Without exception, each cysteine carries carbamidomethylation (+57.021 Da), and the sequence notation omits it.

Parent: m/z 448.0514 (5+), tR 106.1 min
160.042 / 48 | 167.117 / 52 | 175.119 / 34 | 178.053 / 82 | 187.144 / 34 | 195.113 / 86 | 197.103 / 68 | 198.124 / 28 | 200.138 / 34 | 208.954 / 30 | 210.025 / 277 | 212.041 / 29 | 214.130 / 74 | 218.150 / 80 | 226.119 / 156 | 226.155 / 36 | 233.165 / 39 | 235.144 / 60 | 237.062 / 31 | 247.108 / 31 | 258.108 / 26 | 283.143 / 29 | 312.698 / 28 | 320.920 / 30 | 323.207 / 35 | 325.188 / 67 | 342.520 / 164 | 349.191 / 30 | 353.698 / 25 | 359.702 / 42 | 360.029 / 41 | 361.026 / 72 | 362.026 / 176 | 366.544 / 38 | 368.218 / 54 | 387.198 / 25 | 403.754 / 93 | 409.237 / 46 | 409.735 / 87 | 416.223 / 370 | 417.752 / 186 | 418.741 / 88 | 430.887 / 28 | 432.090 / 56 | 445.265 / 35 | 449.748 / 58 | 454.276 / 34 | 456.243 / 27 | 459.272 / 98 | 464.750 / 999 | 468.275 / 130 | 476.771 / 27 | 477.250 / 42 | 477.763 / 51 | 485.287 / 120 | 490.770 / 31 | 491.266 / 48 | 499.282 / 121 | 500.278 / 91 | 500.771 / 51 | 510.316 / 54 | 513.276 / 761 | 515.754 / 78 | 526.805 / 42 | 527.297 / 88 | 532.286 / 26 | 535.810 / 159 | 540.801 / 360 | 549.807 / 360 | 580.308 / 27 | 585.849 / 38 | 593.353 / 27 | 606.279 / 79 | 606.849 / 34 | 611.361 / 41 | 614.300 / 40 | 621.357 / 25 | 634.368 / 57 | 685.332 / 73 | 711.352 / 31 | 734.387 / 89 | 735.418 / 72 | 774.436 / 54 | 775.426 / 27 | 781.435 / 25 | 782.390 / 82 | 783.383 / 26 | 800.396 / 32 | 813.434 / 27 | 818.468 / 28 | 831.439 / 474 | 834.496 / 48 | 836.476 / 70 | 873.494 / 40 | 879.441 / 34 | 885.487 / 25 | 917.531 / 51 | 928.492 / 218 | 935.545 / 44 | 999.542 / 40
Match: GRPKAPQVYTIPPPKEQMAK (near certain, 99%)
Molecular formula: C101H166N28O27S | Mass error: +0.4 ppm | Matched intensity: 60% | Bond coverage: 13 of 19 | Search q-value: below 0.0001 | Neutral mass: 2235.221 Da
Peak labels:
y2+	218.150
y3+	349.191
y4+	477.250
y6+	734.387
y7+	831.439
y7++	416.223
y8+	928.492
y8++	464.750
y9++	513.276
y9+++	342.520
b2+	214.130
b5+	510.316
b7++	368.218
b8+	834.496
b8++	417.752
b9++	499.282
b10++	549.807
y2-H2O+	200.138
y7-H2O+	813.434
b2-NH3+	197.103
b7-NH3++	359.702
b8-NH3++	409.237
b9-NH3++	490.770
b10-H2O++	540.801
int. PP-CO	167.117
int. PP	195.113
int. PQ-CO	198.124
int. PQ	226.119
int. PK	226.155
int. EQ	258.108
int. PPK	323.207
int. PQV	325.188
int. PPKEQ	580.308
int. PKEQM	614.300
int. PKEQMA	685.332
int. PPKEQM	711.352

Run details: Species: Arabidopsis thaliana. Experimental condition: material: seedlings, GFP immunoprecipitate. Protease used: trypsin. Mass spectrometer used: Q Exactive Plus.